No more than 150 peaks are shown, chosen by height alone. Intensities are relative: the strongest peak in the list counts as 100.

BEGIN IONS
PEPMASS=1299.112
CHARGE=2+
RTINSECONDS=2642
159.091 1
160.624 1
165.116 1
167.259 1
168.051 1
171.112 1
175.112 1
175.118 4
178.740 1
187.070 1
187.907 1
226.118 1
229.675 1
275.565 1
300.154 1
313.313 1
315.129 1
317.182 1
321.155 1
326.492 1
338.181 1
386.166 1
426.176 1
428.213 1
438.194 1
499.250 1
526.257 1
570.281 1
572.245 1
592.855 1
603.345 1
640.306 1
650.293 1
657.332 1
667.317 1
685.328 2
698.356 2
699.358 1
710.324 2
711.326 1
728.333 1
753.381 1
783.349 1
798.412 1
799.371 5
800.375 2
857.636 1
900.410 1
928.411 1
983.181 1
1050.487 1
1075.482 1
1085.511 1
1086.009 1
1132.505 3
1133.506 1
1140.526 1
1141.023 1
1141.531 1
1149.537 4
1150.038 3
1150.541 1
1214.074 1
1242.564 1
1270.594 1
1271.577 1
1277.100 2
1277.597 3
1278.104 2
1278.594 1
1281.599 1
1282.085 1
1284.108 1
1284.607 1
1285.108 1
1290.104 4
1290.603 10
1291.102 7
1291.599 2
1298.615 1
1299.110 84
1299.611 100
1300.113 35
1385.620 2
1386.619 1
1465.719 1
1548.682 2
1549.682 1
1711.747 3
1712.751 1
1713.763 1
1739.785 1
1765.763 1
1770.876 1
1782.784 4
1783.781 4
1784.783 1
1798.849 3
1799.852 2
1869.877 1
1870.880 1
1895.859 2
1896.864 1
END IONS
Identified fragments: 175.118 (y1 +R); 338.181 (y2 +Y); 526.257 (y4 +TS); 728.333 (y5 +W[Oxidation]); 799.371 (y6 +A); 928.411 (y7 +E); 1075.482 (y8 +F); 1132.505 (y9 +G); 783.349 (y12++ +YNR); 900.410 (y14++ +AY); 1085.511 (y17++ +AWI); 1149.537 (y18++ +Q); 1242.564 (y20++ +GE); 171.112 (b2 +IG); 300.154 (b3 +E); 428.213 (b4 +Q); 499.250 (b5 +A); 685.328 (b6 +W); 798.412 (b7 +I); 1465.719 (b12); 1798.849 (b15 +GFE); 1869.877 (b16 +A); 321.155 (y2-NH3); 710.324 (y5-H2O); 1270.594 (y10-H2O); 1271.577 (y10-NH3); 1385.620 (y11-NH3); 1548.682 (y12-NH3); 1711.747 (y13-NH3); 1782.784 (y14-NH3); 1895.859 (y15-NH3); 1140.526 (y18-H2O++); 1141.023 (y18-NH3++); 667.317 (b6-H2O); 657.332 (a6); 1290.104 (prec-H2O++); 1290.603 (prec-NH3++); 1299.110 (prec++); 187.070 (GE internal); 315.129 (GEQ internal); 386.166 (GEQA internal); 159.091 (Imm-W); 711.326 (y5-H2O isotope); 800.375 (y6 isotope); 1086.009 (y17++ isotope); 1133.506 (y9 isotope); 1141.531 (y18-NH3++ isotope); 1150.038 (y18++ isotope); 1150.541 (y18++ 2nd isotope); 1291.102 (prec-NH3++ isotope); 1291.599 (prec-NH3++ 2nd isotope); 1299.611 (prec++ isotope); 1300.113 (prec++ 2nd isotope); 1386.619 (y11-NH3 isotope); 1549.682 (y12-NH3 isotope); 1712.751 (y13-NH3 isotope); 1713.763 (y13-NH3 2nd isotope); 1783.781 (y14-NH3 isotope); 1784.783 (y14-NH3 2nd isotope); 1799.852 (b15 isotope); 1870.880 (b16 isotope); 1896.864 (y15-NH3 isotope)
Assignment: IGEQAWIAYYNRGFEAW[Oxidation]TSYR
Assignment confidence: very likely
Molecular formula: C121H165N31O34
Calculated monoisotopic mass: 2596.2135 Da
Backbone bonds with an ion: 16 of 20
Protein match: RagB/SusD domain protein (Fjoh_0404, A5FMX2)
Location: 409-429
Order not shown by the fragments: A8-Y9, Y10-R12, T18-S19

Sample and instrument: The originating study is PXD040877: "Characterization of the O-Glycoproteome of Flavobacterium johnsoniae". Sample from Flavobacterium johnsoniae UW101. Recorded for this sample: strain: UW101; extract: SDS-PAGE gel bands, trypsin digest. Proteins were cut into peptides with trypsin. Spectrometer: Orbitrap Fusion Lumos.